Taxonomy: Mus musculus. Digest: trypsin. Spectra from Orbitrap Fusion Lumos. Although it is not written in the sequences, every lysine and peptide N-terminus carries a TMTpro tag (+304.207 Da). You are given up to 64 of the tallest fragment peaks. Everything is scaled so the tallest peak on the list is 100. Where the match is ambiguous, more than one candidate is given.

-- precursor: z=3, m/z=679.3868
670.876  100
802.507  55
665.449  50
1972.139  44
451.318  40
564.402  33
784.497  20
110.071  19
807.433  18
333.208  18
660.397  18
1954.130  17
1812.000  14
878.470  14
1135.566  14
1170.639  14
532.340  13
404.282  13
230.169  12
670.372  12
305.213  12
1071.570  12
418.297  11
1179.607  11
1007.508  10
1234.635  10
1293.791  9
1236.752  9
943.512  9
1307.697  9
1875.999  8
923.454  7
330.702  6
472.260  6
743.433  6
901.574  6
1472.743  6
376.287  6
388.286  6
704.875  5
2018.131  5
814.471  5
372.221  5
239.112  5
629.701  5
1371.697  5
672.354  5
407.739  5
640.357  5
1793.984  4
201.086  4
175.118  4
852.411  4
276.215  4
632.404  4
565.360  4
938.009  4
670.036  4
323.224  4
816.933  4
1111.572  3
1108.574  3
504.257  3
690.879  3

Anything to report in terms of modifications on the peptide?
Yes, it bears oxidation on M4.

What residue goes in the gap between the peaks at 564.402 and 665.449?
Gap 101.047: threonine (T), residue mass 101.048.

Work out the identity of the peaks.
y1+ +K = 451.318, y2+ +L = 564.402, y3+ +T = 665.449, y4+ +H = 802.507, y5+ +V = 901.574, y11++ = 816.933, b1+ +V = 404.282, b2+ +Q = 532.340, b3+ +Q = 660.397, b4+ +M[+15.9949] = 807.433, b5+ +A = 878.470, b6+ +E = 1007.508, b7+ +Q = 1135.566, b8+ +V = 1234.635, b9+ +H = 1371.697, b10+ +T = 1472.743, y4-H2O+ = 784.497, b4-CH4SO+ = 743.433, b5-CH4SO+ = 814.471, b6-CH4SO+ = 943.512, b7-CH4SO+ = 1071.570, b8-CH4SO+ = 1170.639, b9-CH4SO+ = 1307.697, a1+ = 376.287, a3+ = 632.404, internal-AE = 201.086, internal-HT = 239.112, Imm-H = 110.071, intact tag = 305.213

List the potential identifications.
VQQM[+15.9949]AEQVHTLK [0.99]

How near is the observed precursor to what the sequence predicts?
We calculate m/z 679.3867, so the error is +0.2 ppm.

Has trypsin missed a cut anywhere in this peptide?
It has none.

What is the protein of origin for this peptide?
Golgin subfamily A member 2 (Golga2, Q921M4), residues 411 to 422.

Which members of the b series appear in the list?
b1, b2, b3, b4, b5, b6, b7, b8, b9 and b10.